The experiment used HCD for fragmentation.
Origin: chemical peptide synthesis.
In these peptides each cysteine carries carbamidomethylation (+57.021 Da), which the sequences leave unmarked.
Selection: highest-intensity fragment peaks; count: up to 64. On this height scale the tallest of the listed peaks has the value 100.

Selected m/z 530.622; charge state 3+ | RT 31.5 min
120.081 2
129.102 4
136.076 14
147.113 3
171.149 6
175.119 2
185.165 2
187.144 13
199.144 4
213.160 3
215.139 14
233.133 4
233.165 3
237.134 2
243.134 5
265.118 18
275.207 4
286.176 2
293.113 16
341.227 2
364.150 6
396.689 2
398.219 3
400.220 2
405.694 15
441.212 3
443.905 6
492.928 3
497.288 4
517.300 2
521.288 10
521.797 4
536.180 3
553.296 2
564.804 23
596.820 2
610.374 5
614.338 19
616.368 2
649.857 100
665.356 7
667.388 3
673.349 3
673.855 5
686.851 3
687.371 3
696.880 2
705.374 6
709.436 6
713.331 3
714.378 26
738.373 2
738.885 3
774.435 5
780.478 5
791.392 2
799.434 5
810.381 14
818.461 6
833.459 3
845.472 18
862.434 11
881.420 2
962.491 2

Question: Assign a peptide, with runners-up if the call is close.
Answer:
* IFHVIVAPCYDKK (firm, 99%)

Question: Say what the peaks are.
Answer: 120.081 (imm F), 129.102 (y1-18), 136.076 (imm Y), 147.113 (y1), 233.165 (a2), 275.207 (y2), 396.689 (y6-18(2+)), 398.219 (b3), 405.694 (y6(2+)), 441.212 (y7(2+)), 443.905 (y11(3+)), 492.928 (y12(3+)), 497.288 (b4), 536.180 (PCYD internal), 553.296 (y4), 596.820 (y10(2+)), 610.374 (b5), 665.356 (y11(2+)), 709.436 (b6), 713.331 (y5), 738.885 (y12(2+)), 780.478 (b7), 810.381 (y6), 881.420 (y7)